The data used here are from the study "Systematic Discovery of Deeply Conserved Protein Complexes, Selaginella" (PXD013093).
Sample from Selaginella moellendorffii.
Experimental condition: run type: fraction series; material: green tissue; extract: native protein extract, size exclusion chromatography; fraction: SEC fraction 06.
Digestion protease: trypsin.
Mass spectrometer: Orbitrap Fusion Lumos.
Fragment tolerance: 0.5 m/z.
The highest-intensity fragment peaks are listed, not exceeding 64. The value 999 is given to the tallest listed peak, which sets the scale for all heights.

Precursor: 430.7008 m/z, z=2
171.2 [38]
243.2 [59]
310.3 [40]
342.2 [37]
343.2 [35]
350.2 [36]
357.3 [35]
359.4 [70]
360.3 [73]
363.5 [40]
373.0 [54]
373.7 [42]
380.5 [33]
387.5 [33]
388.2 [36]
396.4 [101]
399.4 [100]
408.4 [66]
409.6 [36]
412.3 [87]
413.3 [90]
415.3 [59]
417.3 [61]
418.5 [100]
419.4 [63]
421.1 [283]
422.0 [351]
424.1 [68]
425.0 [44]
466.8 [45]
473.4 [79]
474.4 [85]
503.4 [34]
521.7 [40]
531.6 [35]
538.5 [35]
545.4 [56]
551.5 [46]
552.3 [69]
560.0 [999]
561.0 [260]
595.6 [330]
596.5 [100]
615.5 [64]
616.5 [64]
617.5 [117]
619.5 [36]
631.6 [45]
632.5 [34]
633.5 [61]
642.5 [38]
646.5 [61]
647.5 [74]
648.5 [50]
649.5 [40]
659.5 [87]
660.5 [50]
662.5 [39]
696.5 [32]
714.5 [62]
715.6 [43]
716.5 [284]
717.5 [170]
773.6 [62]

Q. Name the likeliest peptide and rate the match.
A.
  SGGWYYK (confidence 99%)

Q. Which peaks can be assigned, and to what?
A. y2 (310.3), b4 (388.2), p-H2O^2 (422.0), y3 (473.4), b5 (551.5), y4 (659.5), b6 (714.5), y5 (716.5), y5 13C (717.5), y6 (773.6)

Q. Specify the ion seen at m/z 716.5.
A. Assignment for m/z 716.5: y5, i.e. the last 5 residues (GWYYK), charge 1+.